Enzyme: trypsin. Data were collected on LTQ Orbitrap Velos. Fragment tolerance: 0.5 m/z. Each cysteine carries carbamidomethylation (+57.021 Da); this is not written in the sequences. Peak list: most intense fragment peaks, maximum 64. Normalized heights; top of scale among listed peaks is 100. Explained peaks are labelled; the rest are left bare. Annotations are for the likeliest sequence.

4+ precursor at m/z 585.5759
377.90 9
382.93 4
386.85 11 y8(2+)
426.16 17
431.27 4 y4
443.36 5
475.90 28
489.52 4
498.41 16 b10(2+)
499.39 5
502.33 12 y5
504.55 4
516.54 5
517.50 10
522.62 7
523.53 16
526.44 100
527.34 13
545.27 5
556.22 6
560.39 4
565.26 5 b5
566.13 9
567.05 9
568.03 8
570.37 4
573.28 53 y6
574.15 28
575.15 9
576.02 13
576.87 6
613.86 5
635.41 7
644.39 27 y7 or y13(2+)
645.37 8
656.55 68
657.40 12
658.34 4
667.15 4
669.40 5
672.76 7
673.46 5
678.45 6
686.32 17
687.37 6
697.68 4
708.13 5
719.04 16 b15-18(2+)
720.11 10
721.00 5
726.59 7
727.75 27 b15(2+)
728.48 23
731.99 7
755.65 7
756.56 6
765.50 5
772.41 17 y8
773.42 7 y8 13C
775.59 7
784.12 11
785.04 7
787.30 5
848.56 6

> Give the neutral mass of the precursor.
Take the m/z, subtract 1.00728, multiply what remains by 4, and you get 2338.274 Da.

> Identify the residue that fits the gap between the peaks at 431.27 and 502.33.
The difference is 71.06, which corresponds to alanine (A), residue mass 71.04.

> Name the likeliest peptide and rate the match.
#1 KPLIISGTNAGSSEVIQAAANVAK 0.99